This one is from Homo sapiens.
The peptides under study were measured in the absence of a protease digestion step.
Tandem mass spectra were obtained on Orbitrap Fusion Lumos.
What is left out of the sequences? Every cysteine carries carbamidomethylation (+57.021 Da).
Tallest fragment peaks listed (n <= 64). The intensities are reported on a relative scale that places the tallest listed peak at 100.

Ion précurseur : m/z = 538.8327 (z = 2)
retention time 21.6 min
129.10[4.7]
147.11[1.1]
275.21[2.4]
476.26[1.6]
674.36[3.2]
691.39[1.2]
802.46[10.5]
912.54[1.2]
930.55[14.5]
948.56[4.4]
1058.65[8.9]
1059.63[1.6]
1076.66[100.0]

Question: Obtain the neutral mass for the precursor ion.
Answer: The calculation (m/z − 1.00728) × 2 returns 1075.651 Da.

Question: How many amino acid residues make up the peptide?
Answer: 9 residues.

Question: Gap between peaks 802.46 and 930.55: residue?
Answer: Between the peaks lies a gap of 128.09, matching lysine (K), for which the residue mass is 128.09.

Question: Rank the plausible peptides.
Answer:
1) RTAFPTKKK: 99%

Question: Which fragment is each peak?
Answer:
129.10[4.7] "y_1-H2O"
147.11[1.1] "y_1"
275.21[2.4] "y_2"
476.26[1.6] "b_4"
674.36[3.2] "b_6"
691.39[1.2] "?"
802.46[10.5] "b_7"
912.54[1.2] "b_8-H2O"
930.55[14.5] "b_8"
948.56[4.4] "?"
1058.65[8.9] "?"
1059.63[1.6] "?"
1076.66[100.0] "precursor"

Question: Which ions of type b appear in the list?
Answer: b4, b6, b7 and b8.

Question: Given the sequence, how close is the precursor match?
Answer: The error is +0.6 ppm relative to the theoretical m/z of 538.8324.